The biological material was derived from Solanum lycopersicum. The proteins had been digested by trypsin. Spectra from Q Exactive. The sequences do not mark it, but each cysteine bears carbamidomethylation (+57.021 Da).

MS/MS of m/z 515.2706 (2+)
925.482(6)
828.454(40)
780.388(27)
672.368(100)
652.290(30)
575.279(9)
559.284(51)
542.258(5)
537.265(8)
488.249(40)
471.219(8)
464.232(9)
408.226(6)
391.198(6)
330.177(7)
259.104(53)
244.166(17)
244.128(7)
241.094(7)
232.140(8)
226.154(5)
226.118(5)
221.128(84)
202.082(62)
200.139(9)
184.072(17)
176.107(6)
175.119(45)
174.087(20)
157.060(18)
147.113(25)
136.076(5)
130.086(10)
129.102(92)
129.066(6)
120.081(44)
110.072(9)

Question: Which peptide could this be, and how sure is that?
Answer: NSGVIAPTDR [firm, 99%]

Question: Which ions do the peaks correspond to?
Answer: 175.12 y1, 391.20 y3, 488.25 y4, 559.28 y5, 672.37 y6, 828.45 y8, 202.08 b2, 259.10 b3, 471.22 y4-NH3, 542.26 y5-NH3, 184.07 b2-H2O, 241.09 b3-H2O, 174.09 a2, 226.12 internal SGV-H2O, 244.13 internal SGV
Apparently also in the isolation window: TFKDENFK [z=2] - 147.11 y1, 408.23 y3, 537.27 y4, 652.29 y5, 780.39 y6